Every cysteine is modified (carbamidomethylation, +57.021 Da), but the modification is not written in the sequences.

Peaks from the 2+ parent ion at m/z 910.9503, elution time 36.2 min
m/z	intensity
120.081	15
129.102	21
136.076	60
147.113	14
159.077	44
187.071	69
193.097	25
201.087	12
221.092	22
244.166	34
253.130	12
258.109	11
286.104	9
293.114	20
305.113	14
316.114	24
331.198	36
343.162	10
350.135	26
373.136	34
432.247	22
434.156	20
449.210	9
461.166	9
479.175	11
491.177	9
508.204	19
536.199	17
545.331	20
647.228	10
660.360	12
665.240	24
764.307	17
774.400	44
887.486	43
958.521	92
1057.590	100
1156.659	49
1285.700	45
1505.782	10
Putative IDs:
1) DAEGYEVVAINDLTSPK	0.99
Calculated monoisotopic mass: 1819.8840 Da | Precursor error: +1.1 ppm | Intensity explained: 91% | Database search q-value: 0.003 | Measured neutral mass: 1819.886 Da
Ion assignments:
120.081	15	n/a
129.102	21	y1-18
136.076	60	imm Y
147.113	14	y1
159.077	44	a2
187.071	69	b2
193.097	25	GY-28 internal
201.087	12	AE internal
221.092	22	GY internal
244.166	34	y2
253.130	12	n/a
258.109	11	AEG internal
286.104	9	n/a
293.114	20	YE internal
305.113	14	n/a
316.114	24	b3
331.198	36	y3
343.162	10	IND internal
350.135	26	EGY internal
373.136	34	b4
432.247	22	y4
434.156	20	n/a
449.210	9	n/a
461.166	9	n/a
479.175	11	EGYE internal
491.177	9	n/a
508.204	19	a5
536.199	17	b5
545.331	20	y5
647.228	10	b6-18
660.360	12	y6
665.240	24	b6
764.307	17	b7
774.400	44	y7
887.486	43	y8
958.521	92	y9
1057.590	100	y10
1156.659	49	y11
1285.700	45	y12
1505.782	10	y14

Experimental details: Peptides were produced with trypsin as the protease. Acquired on Q Exactive HF with HCD.